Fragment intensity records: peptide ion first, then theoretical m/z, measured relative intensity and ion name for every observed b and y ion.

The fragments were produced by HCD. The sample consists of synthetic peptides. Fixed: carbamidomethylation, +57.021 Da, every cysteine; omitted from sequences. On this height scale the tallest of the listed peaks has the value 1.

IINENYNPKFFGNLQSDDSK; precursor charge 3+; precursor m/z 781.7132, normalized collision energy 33
147.113[0.21] <y1>
227.175[0.90] <b2>
234.145[1.00] <y2>
341.218[0.24] <b3>
349.172[0.42] <y3>
464.199[0.28] <y4>
470.261[0.09] <b4>
551.231[0.85] <y5>
584.304[0.03] <b5>
679.289[0.43] <y6>
693.338[0.14] <y12++>
741.865[0.57] <y13++>
747.367[0.07] <b6>
776.383[0.04] <b13++>
792.373[0.25] <y7>
798.886[0.20] <y14++>
880.418[0.16] <y15++>
906.416[0.12] <y8>
937.439[0.32] <y16++>
963.438[0.65] <y9>
1001.961[0.21] <y17++>
1058.982[0.96] <y18++>
1110.506[0.55] <y10>
1115.524[0.24] <y19++>
1257.575[0.59] <y11>
1385.670[0.10] <y12>
1482.722[0.63] <y13>
1596.765[0.10] <y14>

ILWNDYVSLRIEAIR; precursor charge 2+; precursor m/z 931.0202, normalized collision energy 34
175.119[0.41] <y1>
227.175[0.09] <b2>
288.203[0.03] <y2>
359.240[0.18] <y3>
413.255[0.03] <b3>
479.296[0.05] <y8++>
601.367[0.10] <y5>
610.362[1.00] <y10++>
642.325[0.04] <b5>
667.875[0.04] <y11++>
724.896[0.04] <y12++>
817.936[0.16] <y13++>
874.478[0.10] <y14++>
1056.652[0.03] <y9>
1502.800[0.10] <b12>
1573.837[0.03] <b13>
1686.921[0.05] <b14>

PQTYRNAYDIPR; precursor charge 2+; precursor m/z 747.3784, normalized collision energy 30
175.119[0.11] <y1>
226.119[0.07] <b2>
272.172[0.15] <y2>
327.166[0.02] <b3>
385.256[1.00] <y3>
500.283[0.01] <y4>
555.254[0.09] <b9++>
584.299[0.02] <y9++>
611.796[0.01] <b10++>
634.823[0.01] <y10++>
646.331[0.04] <b5>
663.346[0.03] <y5>
698.852[0.01] <y11++>
734.383[0.03] <y6>
760.374[0.01] <b6>
848.426[0.05] <y7>
994.474[0.03] <b8>
1109.501[0.98] <b9>
1222.585[0.13] <b10>
1319.638[0.03] <b11>

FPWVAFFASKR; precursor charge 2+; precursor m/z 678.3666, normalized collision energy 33
175.119[0.22] <y1>
245.128[0.27] <b2>
303.214[0.02] <y2>
390.246[0.03] <y3>
431.208[0.28] <b3>
461.283[0.12] <y4>
530.276[0.12] <b4>
556.306[0.12] <y9++>
601.313[0.07] <b5>
604.832[0.54] <y10++>
608.352[0.20] <y5>
755.420[0.36] <y6>
826.457[1.00] <y7>
925.525[0.63] <y8>
1111.605[0.52] <y9>
1208.657[0.06] <y10>

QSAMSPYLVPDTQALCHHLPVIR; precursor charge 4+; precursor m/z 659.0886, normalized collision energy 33
175.119[0.14] <y1>
216.098[0.01] <b2>
287.135[0.03] <b3>
288.203[0.03] <y2>
367.737[0.02] <y6++>
387.271[0.01] <y3>
436.267[0.02] <y7++>
484.324[0.40] <y4>
505.208[0.14] <b5>
516.282[0.04] <y8++>
552.959[0.34] <y14+++>
572.824[0.05] <y9++>
585.982[0.02] <y15+++>
597.408[0.14] <y5>
602.260[0.05] <b6>
608.343[0.08] <y10++>
672.372[0.06] <y11++>
722.896[0.24] <y12++>
734.467[0.13] <y6>
765.324[0.12] <b7>
780.409[0.15] <y13++>
828.936[1.00] <y14++>
871.526[0.08] <y7>
935.012[0.03] <y16++>
977.476[0.03] <b9>
1031.557[0.08] <y8>
1065.070[0.03] <y18++>
1144.641[0.05] <y9>
1215.678[0.04] <y10>
1656.864[0.02] <y14>